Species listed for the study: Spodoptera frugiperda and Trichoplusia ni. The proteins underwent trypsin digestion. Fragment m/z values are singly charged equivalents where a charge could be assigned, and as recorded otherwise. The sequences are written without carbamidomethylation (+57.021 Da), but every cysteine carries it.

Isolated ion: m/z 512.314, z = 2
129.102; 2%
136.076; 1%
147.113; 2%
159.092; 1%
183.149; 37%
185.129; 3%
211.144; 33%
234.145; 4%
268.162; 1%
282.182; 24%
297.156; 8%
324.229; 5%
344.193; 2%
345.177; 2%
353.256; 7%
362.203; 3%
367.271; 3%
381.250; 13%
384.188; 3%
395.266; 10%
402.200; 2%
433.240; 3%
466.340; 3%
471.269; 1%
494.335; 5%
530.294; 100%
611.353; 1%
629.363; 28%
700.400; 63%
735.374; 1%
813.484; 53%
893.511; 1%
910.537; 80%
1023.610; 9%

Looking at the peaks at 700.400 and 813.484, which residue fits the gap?
They sit 113.084 apart, and that matches leucine or isoleucine (L/I) (residue mass 113.084).

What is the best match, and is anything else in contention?
LPLAVPAQSK 0.99

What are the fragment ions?
530.294 = y5, 910.537 = y9, 700.400 = y7, 813.484 = y8, 183.149 = a2, 211.144 = b2, 629.363 = y6, 282.182 = int PLA, 381.250 = int PLAV, 395.266 = b4, 297.156 = int PAQ, 494.335 = b5, 324.229 = b3, 234.145 = y2, 362.203 = y3, 433.240 = y4, 367.271 = a4, 185.129 = int LA, 466.340 = a5, 384.188 = int PAQS, 345.177 = y3-NH3, 344.193 = y3-H2O, 147.113 = y1, 129.102 = y1-H2O, 611.353 = y6-H2O, 893.511 = y9-NH3

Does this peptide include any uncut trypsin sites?
The peptide contains none.

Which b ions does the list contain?
b2, b3, b4 and b5.

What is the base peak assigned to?
mz=530.294; ion=y5; description=the last 5 residues (PAQSK), charge 1+

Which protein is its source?
Probable cytosolic Fe-S cluster assembly factor GL21135 (LOC113504537, A0A7E5WPN1, Trichoplusia ni), residues 432 to 441.